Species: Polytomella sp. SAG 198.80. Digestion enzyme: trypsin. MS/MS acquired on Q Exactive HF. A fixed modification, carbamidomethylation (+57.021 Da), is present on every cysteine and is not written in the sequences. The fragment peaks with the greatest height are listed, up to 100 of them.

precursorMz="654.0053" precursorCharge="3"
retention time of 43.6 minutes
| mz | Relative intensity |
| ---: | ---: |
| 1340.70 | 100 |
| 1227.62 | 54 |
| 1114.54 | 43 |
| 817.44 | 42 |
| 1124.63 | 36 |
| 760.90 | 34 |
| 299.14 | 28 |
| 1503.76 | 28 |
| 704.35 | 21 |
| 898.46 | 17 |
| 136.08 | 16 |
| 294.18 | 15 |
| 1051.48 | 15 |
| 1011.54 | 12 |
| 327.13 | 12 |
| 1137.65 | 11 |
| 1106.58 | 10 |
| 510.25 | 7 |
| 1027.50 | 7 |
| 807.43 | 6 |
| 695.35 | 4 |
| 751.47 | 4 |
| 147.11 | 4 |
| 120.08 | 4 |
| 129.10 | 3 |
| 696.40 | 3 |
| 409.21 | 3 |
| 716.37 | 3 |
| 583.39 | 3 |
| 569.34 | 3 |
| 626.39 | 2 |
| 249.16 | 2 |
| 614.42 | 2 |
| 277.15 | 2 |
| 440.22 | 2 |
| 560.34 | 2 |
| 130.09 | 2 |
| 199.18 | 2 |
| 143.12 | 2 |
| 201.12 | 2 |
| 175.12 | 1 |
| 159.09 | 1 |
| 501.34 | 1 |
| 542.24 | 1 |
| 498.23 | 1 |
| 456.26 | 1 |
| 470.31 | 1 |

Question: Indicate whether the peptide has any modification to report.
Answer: Modifications to report: none.

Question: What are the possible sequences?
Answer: YYLLSIRPELSDTDFK - 99%

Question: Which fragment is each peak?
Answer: 120.08 = Imm-F, 129.10 = y1-H2O, 130.09 = y1-NH3, 136.08 = Imm-Y, 147.11 = y1, 201.12 = internal LS, 277.15 = y2-NH3, 294.18 = y2, 299.14 = a2, 327.13 = b2, 409.21 = y3, 440.22 = b3, 470.31 = internal LSIR, 510.25 = y4, 542.24 = internal PELSD, 695.35 = y12-H2O^2, 704.35 = y12^2, 760.90 = y13^2, 817.44 = y14^2, 1503.76 = y13-NH3

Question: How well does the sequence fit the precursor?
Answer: theoretical_mz=654.0069; error=-2.5 ppm.